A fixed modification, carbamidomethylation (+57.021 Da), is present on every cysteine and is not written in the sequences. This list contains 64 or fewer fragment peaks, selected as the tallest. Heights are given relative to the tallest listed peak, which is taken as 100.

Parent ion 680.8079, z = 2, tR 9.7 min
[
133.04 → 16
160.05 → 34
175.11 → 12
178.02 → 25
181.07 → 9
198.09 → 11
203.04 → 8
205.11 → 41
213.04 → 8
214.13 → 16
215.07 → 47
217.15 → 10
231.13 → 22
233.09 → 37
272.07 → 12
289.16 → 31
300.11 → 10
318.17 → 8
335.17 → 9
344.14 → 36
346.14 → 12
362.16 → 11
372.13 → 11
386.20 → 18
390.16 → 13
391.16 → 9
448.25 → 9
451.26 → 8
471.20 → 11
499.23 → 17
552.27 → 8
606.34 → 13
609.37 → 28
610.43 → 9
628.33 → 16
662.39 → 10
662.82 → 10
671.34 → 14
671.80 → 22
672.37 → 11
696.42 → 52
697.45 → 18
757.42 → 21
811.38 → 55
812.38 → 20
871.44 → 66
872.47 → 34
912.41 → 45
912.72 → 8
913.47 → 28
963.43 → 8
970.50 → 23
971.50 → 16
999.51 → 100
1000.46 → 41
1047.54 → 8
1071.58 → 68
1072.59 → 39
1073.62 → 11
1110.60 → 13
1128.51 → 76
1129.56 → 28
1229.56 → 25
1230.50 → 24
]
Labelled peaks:
999.51 y9
1128.51 y10
811.38 y7
696.42 y6
215.07 b2-H2O
912.41 y8
205.11 a2
1000.46 y9 iso1
233.09 b2
344.14 b3-H2O
1129.56 y10 iso1
609.37 y5
1229.56 y11
1230.50 y11 iso1
671.80 parent-H2O++
812.38 y7 iso1
697.45 y6 iso1
175.11 y1
362.16 b3
610.43 y5 iso1
451.26 y3
552.27 y4
Sequences that fit: {"MTESTDSGTYIR": "confident"}
Molecular formula: C55H89N15O23S | Calculated monoisotopic mass: 1359.5976 Da | Explained intensity: 50% | Backbone bonds with an ion: 10 of 11 | Protein match: LAO/AO transport system ATPase (Nmar_0955, A9A2E0) | Species: Nitrosopumilus maritimus | Measured neutral mass: 1359.601 Da

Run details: Organism(s): Nitrosopumilus maritimus SCM1. Experimental condition: strain: SCM1; material: whole cells; medium: trace metal clean medium with 1 mM ammonia. The sample was digested using trypsin. Spectra were acquired on Orbitrap Fusion. Low-resolution MS/MS; allow 0.5 m/z on fragment masses.